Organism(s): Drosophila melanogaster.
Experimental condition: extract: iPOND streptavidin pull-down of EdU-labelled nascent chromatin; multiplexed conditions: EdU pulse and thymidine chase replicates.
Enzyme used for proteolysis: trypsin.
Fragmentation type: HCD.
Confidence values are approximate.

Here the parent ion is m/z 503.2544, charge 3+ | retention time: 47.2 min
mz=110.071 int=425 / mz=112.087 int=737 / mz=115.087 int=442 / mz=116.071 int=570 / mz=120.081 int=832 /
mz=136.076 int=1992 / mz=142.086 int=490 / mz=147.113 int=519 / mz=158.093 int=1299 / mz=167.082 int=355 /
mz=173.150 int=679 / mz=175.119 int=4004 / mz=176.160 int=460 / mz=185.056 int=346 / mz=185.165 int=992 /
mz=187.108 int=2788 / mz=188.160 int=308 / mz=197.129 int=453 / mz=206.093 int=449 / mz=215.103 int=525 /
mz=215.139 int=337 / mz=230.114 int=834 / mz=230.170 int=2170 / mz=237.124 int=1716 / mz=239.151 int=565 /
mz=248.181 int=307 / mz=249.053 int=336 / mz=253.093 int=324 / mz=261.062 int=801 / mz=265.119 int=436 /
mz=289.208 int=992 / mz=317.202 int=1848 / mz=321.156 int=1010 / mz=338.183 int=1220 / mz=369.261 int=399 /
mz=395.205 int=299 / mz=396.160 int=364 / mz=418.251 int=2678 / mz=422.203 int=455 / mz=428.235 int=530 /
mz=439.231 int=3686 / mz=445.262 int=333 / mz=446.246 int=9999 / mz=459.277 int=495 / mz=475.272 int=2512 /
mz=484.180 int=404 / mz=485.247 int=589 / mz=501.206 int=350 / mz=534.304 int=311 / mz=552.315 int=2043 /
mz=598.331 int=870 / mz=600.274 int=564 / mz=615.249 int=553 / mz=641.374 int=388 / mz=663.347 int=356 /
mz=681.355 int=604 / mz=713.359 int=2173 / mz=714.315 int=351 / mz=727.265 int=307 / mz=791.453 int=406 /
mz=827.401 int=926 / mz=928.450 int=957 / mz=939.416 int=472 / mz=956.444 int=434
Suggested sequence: IVRNDDNELTYR
Posterior probability: 99%
Modified residues: none; Monoisotopic mass: 1506.7427 Da; Precursor mass error: -0.9 ppm; Bonds covered: 8 of 11
Identified fragments:
175.119	y1
338.183	y2
439.231	y3
552.315	y4
681.355	y5
369.261	b3
598.331	b5
713.359	b6
827.401	b7
956.444	b8
158.093	y1-17
321.156	y2-17
422.203	y3-17
534.304	y4-18
663.347	y5-18
939.416	b8-17
185.165	a2
928.450	a8
485.247	int. VRND
501.206	int. RNDD
112.087	immonium R-17
136.076	immonium Y